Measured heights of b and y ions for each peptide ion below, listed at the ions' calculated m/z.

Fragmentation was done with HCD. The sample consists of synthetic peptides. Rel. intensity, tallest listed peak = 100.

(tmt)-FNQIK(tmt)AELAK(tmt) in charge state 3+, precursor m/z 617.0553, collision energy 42
m/z 376.276 I 100 y1
m/z 377.239 I 60 b1
m/z 447.313 I 80 y2
m/z 491.282 I 58 b2
m/z 545.345 I 47 b5++
m/z 559.371 I 33 y6++
m/z 560.397 I 65 y3
m/z 580.863 I 20 b6++
m/z 615.913 I 18 y7++
m/z 619.340 I 93 b3
m/z 645.385 I 80 b7++
m/z 679.942 I 18 y8++
m/z 689.440 I 40 y4
m/z 701.927 I 28 b8++
m/z 732.424 I 47 b4
m/z 736.964 I 27 y9++
m/z 737.445 I 36 b9++
m/z 760.477 I 69 y5
m/z 1117.734 I 11 y6
m/z 1289.762 I 4 b7

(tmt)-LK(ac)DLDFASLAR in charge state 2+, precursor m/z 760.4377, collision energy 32
m/z 175.119 I 30 y1
m/z 343.254 I 29 b1
m/z 502.287 I 10 b6++
m/z 513.360 I 20 b2
m/z 628.387 I 51 b3
m/z 664.378 I 100 y6
m/z 856.498 I 83 b5
m/z 892.489 I 48 y8
m/z 1003.566 I 10 b6
m/z 1007.516 I 15 y9
m/z 1074.603 I 10 b7
m/z 1161.635 I 15 b8
m/z 1177.621 I 23 y10
m/z 1345.756 I 11 b10

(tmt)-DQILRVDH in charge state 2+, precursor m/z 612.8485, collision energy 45
m/z 156.077 I 48 y1
m/z 271.104 I 21 y2
m/z 345.197 I 57 b1
m/z 370.172 I 10 y3
m/z 428.266 I 83 b5++
m/z 473.256 I 83 b2
m/z 477.800 I 9 b6++
m/z 535.314 I 100 b7++
m/z 586.340 I 89 b3
m/z 699.424 I 39 b4
m/z 880.500 I 21 y7

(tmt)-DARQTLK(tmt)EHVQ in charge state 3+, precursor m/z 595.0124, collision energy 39
m/z 147.076 I 56 y1
m/z 246.145 I 29 y2
m/z 286.671 I 21 b3++
m/z 345.197 I 100 b1
m/z 350.701 I 4 b4++
m/z 383.204 I 31 y3
m/z 416.234 I 10 b2
m/z 572.335 I 13 b3
m/z 606.351 I 6 y8++
m/z 636.395 I 10 b7++
m/z 700.917 I 29 b8++
m/z 719.920 I 86 y10++
m/z 769.446 I 31 b9++
m/z 869.504 I 8 y5
m/z 914.526 I 9 b6

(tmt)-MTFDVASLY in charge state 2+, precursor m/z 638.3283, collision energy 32
m/z 182.081 I 9 y1
m/z 295.165 I 10 y2
m/z 361.211 I 3 b1
m/z 462.258 I 5 b2
m/z 609.327 I 7 b3
m/z 724.354 I 100 b4
m/z 823.422 I 50 b5
m/z 894.459 I 33 b6
m/z 981.491 I 44 b7
m/z 1094.575 I 1 b8